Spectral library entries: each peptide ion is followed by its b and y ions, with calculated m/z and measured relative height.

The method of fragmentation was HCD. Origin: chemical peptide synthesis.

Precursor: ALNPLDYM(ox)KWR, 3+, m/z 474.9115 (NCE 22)
175.119=1 "y1", 185.128=18 "b2", 299.171=7 "b3", 361.198=1 "y2", 400.200=2 "y5(2+)",
457.713=2 "y6(2+)", 489.293=1 "y3", 514.255=3 "y7(2+)", 562.781=70 "y8(2+)", 619.803=100 "y9(2+)",
636.329=1 "y4", 676.345=4 "y10(2+)", 799.392=1 "y5", 914.419=3 "y6", 1027.503=1 "y7",
1124.556=1 "y8"

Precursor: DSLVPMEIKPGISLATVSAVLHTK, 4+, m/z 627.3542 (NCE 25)
147.113=1 "y1", 203.066=4 "b2", 248.160=1 "y2", 316.150=14 "b3", 378.224=1 "y7(2+)",
385.219=1 "y3", 415.219=11 "b4", 427.758=1 "y8(2+)", 478.282=1 "y9(2+)", 498.303=1 "y4",
498.628=1 "y15(3+)", 513.801=1 "y10(2+)", 541.326=1 "y16(3+)", 579.021=1 "y17(3+)", 597.372=1 "y5",
622.035=1 "y18(3+)", 665.715=1 "y19(3+)", 668.409=1 "y6", 698.066=100 "y20(3+)", 731.089=21 "y21(3+)",
747.438=2 "y15(2+)", 755.441=4 "y7", 768.784=7 "y22(3+)", 811.485=1 "y16(2+)", 854.509=1 "y8",
868.027=1 "y17(2+)", 885.439=1 "b8", 932.549=1 "y18(2+)", 955.557=1 "y9", 998.069=1 "y19(2+)",
1026.594=1 "y10", 1046.595=1 "y20(2+)"

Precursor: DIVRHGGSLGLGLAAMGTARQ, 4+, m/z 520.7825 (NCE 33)
147.076=10 "y1", 229.118=2 "b2", 238.135=1 "y4(2+)", 266.646=1 "y5(2+)", 303.178=2 "y2",
311.177=1 "b5(2+)", 332.166=4 "y6(2+)", 367.684=1 "y7(2+)", 368.198=1 "b7(2+)", 374.215=7 "y3",
388.216=1 "b12(3+)", 403.203=1 "y8(2+)", 411.714=4 "b8(2+)", 425.910=1 "b13(3+)", 449.589=1 "b14(3+)",
468.257=4 "b9(2+)", 475.262=10 "y4", 484.288=2 "b4", 488.256=2 "y10(2+)", 496.767=25 "b10(2+)",
532.284=64 "y5", 544.798=1 "y11(2+)", 553.309=14 "b11(2+)", 573.308=3 "y12(2+)", 581.820=100 "b12(2+)",
621.347=1 "b5", 629.850=1 "y13(2+)", 638.362=37 "b13(2+)", 663.324=19 "y6", 673.881=31 "b14(2+)",
678.368=1 "b6", 709.399=8 "b15(2+)", 734.361=10 "y7", 803.430=1 "b17(2+)", 805.398=3 "y8",
822.422=1 "b8", 935.506=1 "b9", 992.527=1 "b10", 1105.611=1 "b11", 1162.633=2 "b12"

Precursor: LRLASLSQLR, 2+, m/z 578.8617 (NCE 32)
175.119=74 "y1", 270.192=30 "b2", 271.176=17 "b5(2+)", 288.203=7 "y2", 371.235=4 "b7(2+)",
383.277=7 "b3", 416.262=4 "y3", 435.264=7 "b8(2+)", 454.314=6 "b4", 491.806=2 "b9(2+)",
503.294=16 "y4", 522.320=17 "y9(2+)", 541.346=8 "b5", 616.378=14 "y5", 654.430=21 "b6",
703.410=38 "y6", 741.462=18 "b7", 774.447=54 "y7", 869.520=43 "b8", 887.531=100 "y8",
982.604=30 "b9"

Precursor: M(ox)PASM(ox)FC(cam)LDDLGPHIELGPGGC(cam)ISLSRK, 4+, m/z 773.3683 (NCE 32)
147.113=22 "y1", 245.095=24 "b2", 295.685=9 "y5(2+)", 303.214=4 "y2", 316.133=17 "b3",
352.227=5 "y6(2+)", 390.246=20 "y3", 403.165=10 "b4", 432.242=5 "y7(2+)", 460.753=5 "y8(2+)",
489.263=5 "y9(2+)", 503.330=24 "y4", 537.790=18 "y10(2+)", 550.200=7 "b5", 566.301=12 "y11(2+)",
590.362=100 "y5", 622.843=4 "y12(2+)", 631.012=3 "y18(3+)", 697.268=3 "b6", 703.446=32 "y6",
812.435=4 "y15(2+)", 857.299=3 "b7", 860.962=4 "y16(2+)", 863.477=10 "y7", 889.473=6 "y17(2+)",
920.498=8 "y8", 923.894=5 "b16(2+)", 946.015=5 "y18(2+)", 977.520=16 "y9", 1003.528=4 "y19(2+)",
1008.947=8 "b18(2+)", 1061.042=7 "y20(2+)", 1074.572=11 "y10", 1117.583=6 "y21(2+)", 1131.594=11 "y11",
1244.678=7 "y12", 1373.721=5 "y13"

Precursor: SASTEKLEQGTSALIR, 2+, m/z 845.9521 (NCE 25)
159.076=6 "b2", 175.119=36 "y1", 246.108=6 "b3", 288.203=12 "y2", 347.156=3 "b4",
401.287=13 "y3", 472.324=9 "y4", 476.199=34 "b5", 559.356=15 "y5", 604.294=18 "b6",
608.356=52 "y11(2+)", 645.812=2 "b13(2+)", 660.404=13 "y6", 672.878=20 "y12(2+)", 702.354=3 "b14(2+)",
717.378=59 "b7", 717.425=47 "y7", 723.402=28 "y13(2+)", 766.918=60 "y14(2+)", 802.436=7 "y15(2+)",
845.484=77 "y8", 974.527=97 "y9", 1031.500=5 "b10", 1087.611=100 "y10", 1132.548=9 "b11",
1215.706=29 "y11", 1219.580=2 "b12", 1290.617=5 "b13", 1344.748=13 "y12", 1403.701=6 "b14",
1445.796=3 "y13", 1516.785=15 "b15", 1532.828=2 "y14"

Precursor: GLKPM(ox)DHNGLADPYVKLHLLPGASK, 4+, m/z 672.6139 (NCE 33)
147.113=40 "y1", 171.113=15 "b2", 234.145=19 "y2", 299.208=7 "b3", 384.194=12 "b11(3+)",
398.195=11 "b7(2+)", 411.745=16 "y8(2+)", 455.216=23 "b8(2+)", 459.256=100 "y5", 468.287=12 "y9(2+)",
483.727=24 "b9(2+)", 532.335=9 "y10(2+)", 540.269=18 "b10(2+)", 572.340=26 "y6", 575.787=10 "b11(2+)",
633.301=37 "b12(2+)", 658.323=11 "b6", 681.827=10 "b13(2+)", 685.424=19 "y7", 711.927=79 "y13(2+)",
763.359=10 "b14(2+)", 776.084=19 "b21(3+)", 797.083=46 "y22(3+)", 804.959=18 "y15(2+)", 822.483=36 "y8",
839.781=9 "y23(3+)", 909.425=16 "b8", 935.567=13 "y9", 1063.662=15 "y10"

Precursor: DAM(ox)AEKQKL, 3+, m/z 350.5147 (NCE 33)
132.102=51 "y1", 187.071=47 "b2", 258.679=12 "y4(2+)", 260.197=63 "y2", 334.107=21 "b3",
358.719=47 "y6(2+)", 388.255=26 "y3", 432.236=68 "y7(2+)", 467.755=100 "y8(2+)", 516.350=48 "y4",
645.393=27 "y5", 716.430=97 "y6"

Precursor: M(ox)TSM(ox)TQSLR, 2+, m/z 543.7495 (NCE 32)
175.119=27 "y1", 249.090=57 "b2", 288.203=14 "y2", 336.122=7 "b3", 375.235=45 "y3",
376.192=5 "y6(2+)", 419.708=7 "y7(2+)", 470.232=4 "y8(2+)", 483.158=2 "b4", 503.294=37 "y4",
604.341=85 "y5", 751.377=34 "y6", 838.409=100 "y7", 939.456=25 "y8"

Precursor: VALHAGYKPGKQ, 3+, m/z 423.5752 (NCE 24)
147.076=15 "y1", 171.113=30 "b2", 211.132=1 "b4(2+)", 215.126=20 "y4(2+)", 246.650=1 "b5(2+)",
275.171=2 "y2", 279.174=2 "y5(2+)", 284.197=1 "b3", 332.193=3 "y3", 360.706=1 "y6(2+)",
389.216=3 "y7(2+)", 420.740=9 "b8(2+)", 421.256=7 "b4", 424.735=11 "y8(2+)", 429.246=49 "y4",
469.266=1 "b9(2+)", 492.293=3 "b5", 493.264=63 "y9(2+)", 497.777=1 "b10(2+)", 549.314=4 "b6",
549.806=78 "y10(2+)", 557.341=2 "y5", 561.825=11 "b11(2+)", 585.325=100 "y11(2+)", 712.378=9 "b7",
720.404=1 "y6", 777.425=8 "y7", 840.473=2 "b8", 848.462=12 "y8", 985.521=1 "y9"